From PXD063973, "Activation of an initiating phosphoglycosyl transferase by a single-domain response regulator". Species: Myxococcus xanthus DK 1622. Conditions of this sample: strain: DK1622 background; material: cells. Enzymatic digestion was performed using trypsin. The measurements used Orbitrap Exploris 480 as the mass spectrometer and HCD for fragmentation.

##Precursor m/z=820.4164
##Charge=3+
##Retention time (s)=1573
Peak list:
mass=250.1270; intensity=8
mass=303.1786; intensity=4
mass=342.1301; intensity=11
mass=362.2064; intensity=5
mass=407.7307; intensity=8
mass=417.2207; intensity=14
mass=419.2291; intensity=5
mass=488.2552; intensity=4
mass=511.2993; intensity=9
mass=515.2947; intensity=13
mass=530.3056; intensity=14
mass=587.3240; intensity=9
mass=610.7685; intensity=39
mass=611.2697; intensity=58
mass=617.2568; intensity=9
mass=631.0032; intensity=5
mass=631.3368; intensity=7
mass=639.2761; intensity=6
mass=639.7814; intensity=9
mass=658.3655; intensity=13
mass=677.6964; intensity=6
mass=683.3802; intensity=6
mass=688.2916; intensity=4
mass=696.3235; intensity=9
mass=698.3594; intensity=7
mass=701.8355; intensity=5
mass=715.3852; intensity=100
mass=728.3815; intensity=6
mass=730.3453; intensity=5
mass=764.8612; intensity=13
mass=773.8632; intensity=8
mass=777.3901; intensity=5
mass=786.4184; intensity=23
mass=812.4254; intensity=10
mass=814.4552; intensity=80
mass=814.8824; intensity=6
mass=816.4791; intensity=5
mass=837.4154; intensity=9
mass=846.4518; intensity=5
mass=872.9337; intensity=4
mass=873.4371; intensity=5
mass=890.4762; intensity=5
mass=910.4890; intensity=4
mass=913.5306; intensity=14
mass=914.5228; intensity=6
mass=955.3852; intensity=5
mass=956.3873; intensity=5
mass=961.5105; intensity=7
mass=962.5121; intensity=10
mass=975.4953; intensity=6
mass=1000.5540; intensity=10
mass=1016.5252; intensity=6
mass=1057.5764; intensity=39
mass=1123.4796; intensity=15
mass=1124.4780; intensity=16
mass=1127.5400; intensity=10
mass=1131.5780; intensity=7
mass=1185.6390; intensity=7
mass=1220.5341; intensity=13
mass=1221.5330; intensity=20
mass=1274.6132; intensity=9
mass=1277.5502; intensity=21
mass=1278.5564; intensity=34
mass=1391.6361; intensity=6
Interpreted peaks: 303.1786 y2 +QR, 417.2207 y3 +N, 530.3056 y4 +L, 658.3655 y5 +Q, 814.4552 y7 +VG, 407.7307 y7++, 913.5306 y8 +V, 1000.5540 y9 +S, 1057.5764 y10 +G, 1185.6390 y11 +Q, 837.4154 y15++, 488.2552 b4, 587.3240 b5 +V, 715.3852 b6 +Q, 786.4184 b7 +A, 1127.5400 b10 +PED, 1274.6132 b11 +F, 701.8355 b12++ +Q, 730.3453 b13++ +G, 773.8632 b14++ +S, 872.9337 b16++ +VV, 698.3594 b6-NH3, 764.8612 b14-H2O++, 814.8824 b15-NH3++, 342.1301 int PED, 617.2568 int PEDFQ, 873.4371 b16++ 13C
ID: MKVEVQAPEDFQGSVVGQLNQR 99%
Molecular formula: C105H171N31O35S; Error: -0.0 ppm; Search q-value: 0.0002; Protein match: Elongation factor G 1 (fusA1, Q1D9P5); Protein positions: 607-628; Organism: Myxococcus xanthus; Precursor neutral mass: 2458.227 Da; Peptide ends: one end was not made by the enzyme; Order not fixed by the main ion series: M1-E4, P8-D10, Q21-R22